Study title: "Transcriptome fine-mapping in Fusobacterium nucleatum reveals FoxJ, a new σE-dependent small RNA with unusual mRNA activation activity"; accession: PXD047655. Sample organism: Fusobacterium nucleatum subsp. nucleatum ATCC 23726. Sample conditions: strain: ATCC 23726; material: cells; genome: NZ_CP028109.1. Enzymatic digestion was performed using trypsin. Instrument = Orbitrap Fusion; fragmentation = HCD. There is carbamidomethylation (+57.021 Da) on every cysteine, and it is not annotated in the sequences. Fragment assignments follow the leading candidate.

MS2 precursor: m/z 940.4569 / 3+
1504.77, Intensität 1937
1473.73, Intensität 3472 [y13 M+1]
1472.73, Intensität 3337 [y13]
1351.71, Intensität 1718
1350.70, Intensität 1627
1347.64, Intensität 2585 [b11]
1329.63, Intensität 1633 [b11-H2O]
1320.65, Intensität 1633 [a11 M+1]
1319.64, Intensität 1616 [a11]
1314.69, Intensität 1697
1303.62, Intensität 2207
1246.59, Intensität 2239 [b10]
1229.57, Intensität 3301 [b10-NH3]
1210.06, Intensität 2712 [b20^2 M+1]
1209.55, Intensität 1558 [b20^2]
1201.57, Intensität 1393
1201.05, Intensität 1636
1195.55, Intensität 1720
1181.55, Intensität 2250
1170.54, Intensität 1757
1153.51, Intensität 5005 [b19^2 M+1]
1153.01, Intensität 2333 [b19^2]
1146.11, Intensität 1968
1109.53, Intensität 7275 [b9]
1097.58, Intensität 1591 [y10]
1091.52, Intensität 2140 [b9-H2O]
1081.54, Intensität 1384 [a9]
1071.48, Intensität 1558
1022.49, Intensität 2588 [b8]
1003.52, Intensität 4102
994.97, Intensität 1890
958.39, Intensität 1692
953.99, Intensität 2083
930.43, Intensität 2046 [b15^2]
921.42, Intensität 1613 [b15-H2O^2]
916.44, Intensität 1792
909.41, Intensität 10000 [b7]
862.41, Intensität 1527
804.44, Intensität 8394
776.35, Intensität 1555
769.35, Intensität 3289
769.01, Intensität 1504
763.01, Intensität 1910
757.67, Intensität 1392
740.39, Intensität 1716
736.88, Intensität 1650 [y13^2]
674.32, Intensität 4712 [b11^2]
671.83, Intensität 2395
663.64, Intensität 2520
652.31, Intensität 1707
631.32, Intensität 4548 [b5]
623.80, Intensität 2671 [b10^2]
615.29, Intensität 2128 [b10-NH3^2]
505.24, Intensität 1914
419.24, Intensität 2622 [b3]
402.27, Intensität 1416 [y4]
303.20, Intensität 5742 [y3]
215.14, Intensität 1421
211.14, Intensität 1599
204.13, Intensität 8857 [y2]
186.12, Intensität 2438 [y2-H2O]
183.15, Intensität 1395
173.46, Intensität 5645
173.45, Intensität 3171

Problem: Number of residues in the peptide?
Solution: 24 amino acid residues.

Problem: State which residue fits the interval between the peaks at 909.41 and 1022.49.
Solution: The two peaks differ by 113.08; this matches leucine or isoleucine (L/I), residue mass 113.08.

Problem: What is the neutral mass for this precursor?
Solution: Evaluating 3 × (m/z − 1.00728) gives 2818.349 Da.

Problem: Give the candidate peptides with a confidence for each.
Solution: VYRPDYDISHTPMFHQMEGLVVGK, 0.99

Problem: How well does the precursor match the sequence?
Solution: -2.9 ppm, based on a calculated m/z of 940.4596.

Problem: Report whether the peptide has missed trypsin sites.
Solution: No.